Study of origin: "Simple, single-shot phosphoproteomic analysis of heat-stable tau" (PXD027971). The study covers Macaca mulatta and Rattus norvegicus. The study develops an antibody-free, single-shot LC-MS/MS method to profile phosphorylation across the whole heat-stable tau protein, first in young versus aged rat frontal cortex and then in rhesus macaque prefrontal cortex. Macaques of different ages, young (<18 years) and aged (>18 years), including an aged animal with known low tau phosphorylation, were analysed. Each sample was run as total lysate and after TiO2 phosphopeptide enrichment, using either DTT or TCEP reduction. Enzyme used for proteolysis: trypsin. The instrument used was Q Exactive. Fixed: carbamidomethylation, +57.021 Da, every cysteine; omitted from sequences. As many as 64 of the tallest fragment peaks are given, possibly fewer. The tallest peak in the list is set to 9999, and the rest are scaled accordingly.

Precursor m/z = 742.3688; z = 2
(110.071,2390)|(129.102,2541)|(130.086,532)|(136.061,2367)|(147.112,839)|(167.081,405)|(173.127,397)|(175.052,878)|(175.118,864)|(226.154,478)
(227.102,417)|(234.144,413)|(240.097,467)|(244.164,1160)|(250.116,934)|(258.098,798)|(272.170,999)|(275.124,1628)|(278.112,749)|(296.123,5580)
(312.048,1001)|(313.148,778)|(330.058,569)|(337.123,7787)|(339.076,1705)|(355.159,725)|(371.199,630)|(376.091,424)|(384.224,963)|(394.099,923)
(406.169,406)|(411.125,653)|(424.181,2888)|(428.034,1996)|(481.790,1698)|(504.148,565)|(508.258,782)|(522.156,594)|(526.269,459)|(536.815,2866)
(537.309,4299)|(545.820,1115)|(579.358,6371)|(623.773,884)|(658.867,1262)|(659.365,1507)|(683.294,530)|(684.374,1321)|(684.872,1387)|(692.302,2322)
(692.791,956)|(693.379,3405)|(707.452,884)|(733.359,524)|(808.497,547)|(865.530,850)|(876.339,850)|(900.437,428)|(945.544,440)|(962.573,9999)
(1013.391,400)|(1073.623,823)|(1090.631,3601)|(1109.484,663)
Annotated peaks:
- y9, 962.573
- y5, 579.358
- b3-98, 296.123
- y10-17^2, 537.309
- y10, 1090.631
- precursor-98^2, 693.379
- b4-98, 424.181
- y10-18^2, 536.815
- y9^2, 481.790
- y12^2+i, 659.365
- y12^2, 658.867
- y10^2, 545.820
- y2, 272.170
- int. PGTK, 384.224
- b3, 394.099
- y6, 707.452
- y1, 175.118
- int. PEQ, 355.159
- b4, 522.156
- b4-18, 504.148
- y7, 808.497
- precursor-18^2, 733.359
- int. KP, 226.154
- y9-17, 945.544
- b3-18, 376.091
- int. PE, 227.102
- b2-98, 167.081
Hits:
* S[Phospho]PEQPGTKPPLPR, probability 99%
Calculated monoisotopic mass: 1482.7232 Da | Precursor mass error: -0.1 ppm | Explained intensity: 55% | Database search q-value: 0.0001 | Precursor neutral mass: 1482.723 Da